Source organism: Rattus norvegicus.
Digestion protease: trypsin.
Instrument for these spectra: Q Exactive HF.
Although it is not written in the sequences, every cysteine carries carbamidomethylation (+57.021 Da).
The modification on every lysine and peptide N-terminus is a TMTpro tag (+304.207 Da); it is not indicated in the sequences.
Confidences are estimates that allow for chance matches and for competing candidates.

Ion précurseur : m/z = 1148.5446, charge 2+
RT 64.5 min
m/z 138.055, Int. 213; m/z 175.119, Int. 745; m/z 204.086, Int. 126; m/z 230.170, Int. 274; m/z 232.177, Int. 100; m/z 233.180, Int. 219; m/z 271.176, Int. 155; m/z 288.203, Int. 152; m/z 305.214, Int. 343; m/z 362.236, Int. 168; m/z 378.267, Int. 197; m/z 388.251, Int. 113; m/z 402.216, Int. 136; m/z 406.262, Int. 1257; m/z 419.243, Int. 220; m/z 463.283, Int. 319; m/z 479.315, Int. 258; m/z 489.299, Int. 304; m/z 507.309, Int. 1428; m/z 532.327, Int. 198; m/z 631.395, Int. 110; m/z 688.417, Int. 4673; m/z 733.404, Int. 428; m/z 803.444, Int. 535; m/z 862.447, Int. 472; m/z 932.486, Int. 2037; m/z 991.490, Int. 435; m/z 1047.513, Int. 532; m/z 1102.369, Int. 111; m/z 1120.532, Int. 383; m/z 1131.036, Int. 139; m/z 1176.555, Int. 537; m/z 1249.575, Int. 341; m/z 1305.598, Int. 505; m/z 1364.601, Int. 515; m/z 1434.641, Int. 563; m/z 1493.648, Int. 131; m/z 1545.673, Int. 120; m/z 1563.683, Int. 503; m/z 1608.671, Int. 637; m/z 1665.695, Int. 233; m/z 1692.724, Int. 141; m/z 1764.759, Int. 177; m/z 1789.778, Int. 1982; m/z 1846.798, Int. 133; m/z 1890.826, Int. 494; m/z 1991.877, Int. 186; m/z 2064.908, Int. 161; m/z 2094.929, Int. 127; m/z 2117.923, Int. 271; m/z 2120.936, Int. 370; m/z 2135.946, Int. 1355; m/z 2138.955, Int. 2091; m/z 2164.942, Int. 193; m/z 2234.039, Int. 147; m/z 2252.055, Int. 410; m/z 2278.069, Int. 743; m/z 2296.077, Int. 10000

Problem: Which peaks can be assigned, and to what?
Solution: {"y1 +R": 175.119, "y2 +I": 288.203, "y3 +M": 419.243, "y4 +I": 532.327, "y5 +V": 631.395, "y6 +G": 688.417, "y7 +D": 803.444, "y8 +E": 932.486, "y9 +D": 1047.513, "y10 +E": 1176.555, "y11 +E": 1305.598, "y12 +E": 1434.641, "y13 +E": 1563.683, "y14 +E": 1692.724, "y15 +P": 1789.778, "y16 +T": 1890.826, "b1 +T": 406.262, "b2 +T": 507.309, "b4 +PE": 733.404, "b5 +E": 862.447, "b6 +E": 991.490, "b7 +E": 1120.532, "b8 +E": 1249.575, "b9 +D": 1364.601, "b10 +E": 1493.648, "b11 +D": 1608.671, "b12 +G": 1665.695, "b13 +V": 1764.759, "y2-NH3": 271.176, "y3-NH3": 402.216, "y13-H2O": 1545.673, "b2-H2O": 489.299, "a1": 378.267, "a2": 479.315, "parent": 2296.077, "whole tag": 305.214}

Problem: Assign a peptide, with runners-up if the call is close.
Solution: {"TTPEEEEEDEDGVIMIR": "firm"}

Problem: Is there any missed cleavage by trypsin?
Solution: None present.